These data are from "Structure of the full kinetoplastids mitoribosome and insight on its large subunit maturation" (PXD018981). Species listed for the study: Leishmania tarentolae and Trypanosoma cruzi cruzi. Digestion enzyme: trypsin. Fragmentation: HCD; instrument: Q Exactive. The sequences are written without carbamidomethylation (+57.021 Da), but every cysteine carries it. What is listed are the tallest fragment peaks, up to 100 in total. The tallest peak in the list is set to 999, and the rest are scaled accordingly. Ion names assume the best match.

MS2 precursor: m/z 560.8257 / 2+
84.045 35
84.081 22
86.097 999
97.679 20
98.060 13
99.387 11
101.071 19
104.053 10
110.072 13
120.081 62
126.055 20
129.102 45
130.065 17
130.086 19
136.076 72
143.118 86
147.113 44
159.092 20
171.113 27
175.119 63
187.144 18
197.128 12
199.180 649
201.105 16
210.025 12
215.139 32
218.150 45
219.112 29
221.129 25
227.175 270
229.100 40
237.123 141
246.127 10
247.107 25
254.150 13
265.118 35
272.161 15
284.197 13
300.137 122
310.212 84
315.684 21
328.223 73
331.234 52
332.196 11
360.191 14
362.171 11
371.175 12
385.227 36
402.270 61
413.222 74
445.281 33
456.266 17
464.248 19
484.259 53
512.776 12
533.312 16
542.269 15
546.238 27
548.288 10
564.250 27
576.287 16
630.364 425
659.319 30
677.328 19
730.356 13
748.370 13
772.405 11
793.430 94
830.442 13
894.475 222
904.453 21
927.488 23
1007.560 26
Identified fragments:
84.081,immonium K-NH3
86.097,immonium L/I
104.053,immonium M
129.102,y1-H2O
130.086,y1-NH3
136.076,immonium Y
147.113,y1
187.144,int(LT-CO)
197.128,int(LT-H2O)
199.180,a2
201.105,int(PM-CO)
215.139,int(LT)
218.150,y2
227.175,b2
229.100,int(PM)
237.123,int(TY-CO)
247.107,int(TY-H2O)
265.118,int(TY)
300.137,int(PMA)
310.212,b3-H2O
315.684,y6^2
328.223,b3
331.234,y3
362.171,int(TYP)
402.270,y4
413.222,int(PMAL)
484.259,int(PMALA)
533.312,y5
630.364,y6
772.405,b7-H2O
793.430,y7
894.475,y8
1007.560,y9
First choice: LLTYPMALAK, almost certain, 99%
Formula: C53H89N11O13S
Calculated monoisotopic mass: 1119.6362 Da
Share of listed intensity explained: 81%
Source protein: Uncharacterized protein (LtaPh_1503300, A0A640KHI2)
Precursor neutral mass: 1119.637 Da
Order taken from the database: none